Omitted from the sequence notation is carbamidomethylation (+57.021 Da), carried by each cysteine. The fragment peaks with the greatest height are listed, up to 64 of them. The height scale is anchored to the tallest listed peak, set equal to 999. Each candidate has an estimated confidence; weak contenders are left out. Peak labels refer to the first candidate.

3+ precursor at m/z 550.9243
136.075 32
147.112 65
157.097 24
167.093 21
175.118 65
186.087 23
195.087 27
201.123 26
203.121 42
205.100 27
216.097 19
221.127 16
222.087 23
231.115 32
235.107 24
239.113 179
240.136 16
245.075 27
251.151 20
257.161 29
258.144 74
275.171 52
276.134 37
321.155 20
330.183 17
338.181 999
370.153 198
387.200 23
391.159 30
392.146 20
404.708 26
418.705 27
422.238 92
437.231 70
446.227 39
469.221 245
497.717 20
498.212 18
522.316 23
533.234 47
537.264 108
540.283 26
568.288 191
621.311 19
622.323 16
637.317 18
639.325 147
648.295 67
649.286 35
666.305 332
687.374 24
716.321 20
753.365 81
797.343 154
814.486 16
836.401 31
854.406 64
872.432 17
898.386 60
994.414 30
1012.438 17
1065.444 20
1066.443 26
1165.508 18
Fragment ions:
147.11	y1
275.17	y2
422.24	y3
537.26	y4
666.31	y5
797.34	y6
898.39	y7
1012.44	y8
239.11	b2
370.15	b3
469.22	b4
568.29	b5
639.33	b6
753.37	b7
257.16	y2-H2O
258.14	y2-NH3
648.30	y5-H2O
649.29	y5-NH3
497.72	y8-H2O++
498.21	y8-NH3++
1066.44	y9-NH3
533.23	y9-H2O++
1165.51	y10-NH3
621.31	b6-H2O
836.40	b8-H2O
418.71	b8-H2O++
186.09	AN internal
203.12	MV-CO internal
216.10	NT internal
231.12	MV internal
245.08	ED internal
276.13	FQ internal
330.18	MVV internal
391.16	DFQ internal
392.15	EDF internal
Proposed sequence: THMVVANTMEDFQK (high)
Mods: none
Mass error: -1.9 ppm
Intensity explained: 59%
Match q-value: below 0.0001
Source protein: Bifunctional glutamate/proline--tRNA ligase (EPRS1, P07814)
Location: 1422-1435
Observed mass: 1649.751 Da

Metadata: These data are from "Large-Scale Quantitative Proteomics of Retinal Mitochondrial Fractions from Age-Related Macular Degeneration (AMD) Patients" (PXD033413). The specimen is from Homo sapiens. Experimental condition: material: retinal pigment epithelium, organelle-enriched fraction; clinical group: early AMD (Minnesota Grading System stage 2). Proteins were digested with trypsin. Source instrument: Orbitrap Fusion Lumos.